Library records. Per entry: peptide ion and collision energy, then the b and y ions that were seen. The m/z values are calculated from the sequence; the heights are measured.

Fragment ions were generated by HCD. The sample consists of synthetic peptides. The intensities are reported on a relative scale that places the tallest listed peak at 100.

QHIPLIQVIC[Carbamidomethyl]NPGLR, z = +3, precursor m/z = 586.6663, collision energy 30
pk 175.119 7 (y_1+) | pk 221.642 2 (y_4++) | pk 266.125 10 (b_2+) | pk 288.203 2 (y_2+) | pk 295.176 2 (b_5++) |
pk 345.224 2 (y_3+) | pk 351.719 9 (b_6++) | pk 358.679 7 (y_6++) | pk 379.209 28 (b_3+) | pk 415.221 11 (y_7++) |
pk 415.748 25 (b_7++) | pk 442.277 29 (y_4+) | pk 465.282 8 (b_8++) | pk 556.320 27 (y_5+) | pk 589.346 39 (b_5+) |
pk 702.430 25 (b_6+) | pk 716.351 100 (y_6+) | pk 829.435 73 (y_7+) | pk 928.503 42 (y_8+) | pk 1056.562 9 (y_9+)

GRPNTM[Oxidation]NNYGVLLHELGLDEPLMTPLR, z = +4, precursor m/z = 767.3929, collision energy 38
pk 175.119 26 (y_1+) | pk 193.132 3 (y_3++) | pk 214.130 9 (b_2+) | pk 288.203 3 (y_2+) | pk 385.256 39 (y_3+) |
pk 414.244 26 (y_7++) | pk 425.226 5 (b_4+) | pk 451.201 6 (b_8++) | pk 486.303 61 (y_4+) | pk 526.273 5 (b_5+) |
pk 532.733 7 (b_9++) | pk 561.243 6 (b_10++) | pk 610.777 8 (b_11++) | pk 617.344 100 (y_5+) | pk 649.364 6 (y_17+++) |
pk 667.320 3 (b_12++) | pk 673.309 7 (b_6+) | pk 723.862 3 (b_13++) | pk 730.428 46 (y_6+) | pk 787.352 6 (b_7+) |
pk 792.391 8 (b_14++) | pk 810.924 5 (y_14++) | pk 827.481 60 (y_7+) | pk 856.912 20 (b_15++) | pk 867.466 3 (y_15++) |
pk 881.449 6 (y_23+++) | pk 901.394 10 (b_8+) | pk 913.454 7 (b_16++) | pk 941.965 12 (b_17++) | pk 956.523 9 (y_8+) |
pk 998.507 3 (b_18++) | pk 1056.021 17 (b_19++) | pk 1071.550 6 (y_9+) | pk 1120.542 9 (b_20++) | pk 1220.548 5 (b_11+) |
pk 1241.656 8 (y_11+) | pk 1333.632 5 (b_12+) | pk 1354.740 7 (y_12+) | pk 1446.716 11 (b_13+) | pk 1446.723 11 (b_26++)

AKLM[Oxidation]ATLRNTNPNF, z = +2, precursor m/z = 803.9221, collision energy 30
pk 200.139 34 (b_2+) | pk 280.129 8 (y_2+) | pk 313.223 15 (b_3+) | pk 377.182 100 (y_3+) | pk 615.835 39 (b_11++) |
pk 704.356 15 (y_12++) | pk 721.383 16 (b_13++) | pk 975.501 11 (y_8+) | pk 1116.619 11 (b_10+) | pk 1147.585 19 (y_10+) |
pk 1230.662 71 (b_11+) | pk 1294.621 15 (y_11+) | pk 1407.705 13 (y_12+)

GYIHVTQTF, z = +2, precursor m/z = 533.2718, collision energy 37
pk 166.086 100 (y_1+) | pk 221.092 12 (b_2+) | pk 267.134 21 (y_2+) | pk 471.235 44 (b_4+) | pk 570.303 36 (b_5+) |
pk 671.351 11 (b_6+)

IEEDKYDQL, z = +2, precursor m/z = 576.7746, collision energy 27
pk 132.102 13 (y_1+) | pk 243.134 92 (b_2+) | pk 260.160 4 (y_2+) | pk 372.177 5 (b_3+) | pk 375.187 2 (y_3+) |
pk 447.198 5 (b_7++) | pk 455.711 6 (y_7++) | pk 487.203 4 (b_4+) | pk 511.227 5 (b_8++) | pk 520.233 2 (y_8++) |
pk 538.251 3 (y_4+) | pk 615.298 2 (b_5+) | pk 666.346 8 (y_5+) | pk 778.362 5 (b_6+) | pk 781.373 20 (y_6+) |
pk 893.389 39 (b_7+) | pk 910.415 100 (y_7+) | pk 1021.447 28 (b_8+) | pk 1039.458 61 (y_8+)

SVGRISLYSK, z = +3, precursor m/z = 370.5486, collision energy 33
pk 147.113 70 (y_1+) | pk 187.108 19 (b_2+) | pk 199.108 10 (y_3++) | pk 200.619 3 (b_4++) | pk 234.145 76 (y_2+) |
pk 257.161 30 (b_5++) | pk 397.208 25 (y_3+) | pk 400.230 5 (b_4+) | pk 462.269 100 (y_8++) | pk 510.292 7 (y_4+) |
pk 511.803 14 (y_9++) | pk 513.314 51 (b_5+) | pk 597.324 7 (y_5+) | pk 600.346 2 (b_6+) | pk 710.408 4 (y_6+) |
pk 713.430 2 (b_7+) | pk 876.494 3 (b_8+)

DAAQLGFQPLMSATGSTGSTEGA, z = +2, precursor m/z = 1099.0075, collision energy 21
pk 258.108 19 (b_3+) | pk 499.251 41 (b_5+) | pk 521.220 20 (y_6+) | pk 703.341 42 (b_7+) | pk 766.321 29 (y_9+) |
pk 831.400 100 (b_8+) | pk 867.369 37 (y_10+) | pk 1025.438 60 (y_12+) | pk 1041.536 25 (b_10+) | pk 1156.479 17 (y_13+) |
pk 1172.577 31 (b_11+) | pk 1259.609 18 (b_12+) | pk 1366.615 70 (y_15+) | pk 1431.694 36 (b_14+)

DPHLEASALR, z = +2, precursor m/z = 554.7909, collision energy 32
pk 175.119 7 (y_1+) | pk 213.087 1 (b_2+) | pk 288.203 1 (y_2+) | pk 350.146 10 (b_3+) | pk 359.240 1 (y_3+) |
pk 446.272 4 (y_4+) | pk 448.751 100 (y_8++) | pk 463.230 2 (b_4+) | pk 497.277 68 (y_9++) | pk 517.309 14 (y_5+) |
pk 592.273 1 (b_5+) | pk 646.352 41 (y_6+) | pk 663.310 1 (b_6+) | pk 759.436 51 (y_7+) | pk 821.379 1 (b_8+) |
pk 896.495 8 (y_8+) | pk 934.463 1 (b_9+)

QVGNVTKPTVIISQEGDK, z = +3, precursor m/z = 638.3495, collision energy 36
pk 147.113 31 (y_1+) | pk 228.134 15 (b_2+) | pk 262.140 10 (y_2+) | pk 285.156 5 (b_3+) | pk 319.161 38 (y_3+) |
pk 448.204 28 (y_4+) | pk 576.262 11 (y_5+) | pk 593.819 7 (y_11++) | pk 663.294 100 (y_6+) | pk 776.378 65 (y_7+) |
pk 889.463 39 (y_8+) | pk 925.510 7 (b_9+) | pk 988.531 16 (y_9+) | pk 1089.579 15 (y_10+) | pk 1186.631 48 (y_11+) |
pk 1314.726 5 (y_12+)

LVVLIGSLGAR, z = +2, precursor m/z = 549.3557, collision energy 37
pk 175.119 11 (y_1+) | pk 213.160 100 (b_2+) | pk 246.156 2 (y_2+) | pk 303.178 6 (y_3+) | pk 312.228 43 (b_3+) |
pk 337.203 1 (y_7++) | pk 416.262 5 (y_4+) | pk 425.312 7 (b_4+) | pk 503.294 11 (y_5+) | pk 560.315 90 (y_6+) |
pk 673.399 77 (y_7+) | pk 786.483 56 (y_8+) | pk 885.552 58 (y_9+) | pk 984.620 2 (y_10+)

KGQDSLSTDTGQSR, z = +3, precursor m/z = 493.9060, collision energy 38
pk 175.119 67 (y_1+) | pk 186.124 14 (b_2+) | pk 262.151 24 (y_2+) | pk 314.182 18 (b_3+) | pk 390.210 27 (y_3+) |
pk 429.209 20 (b_4+) | pk 447.231 100 (y_4+) | pk 516.241 43 (b_5+) | pk 517.243 18 (b_10++) | pk 548.279 94 (y_5+) |
pk 629.325 22 (b_6+) | pk 663.306 63 (y_6+) | pk 764.353 21 (y_7+) | pk 851.385 18 (y_8+)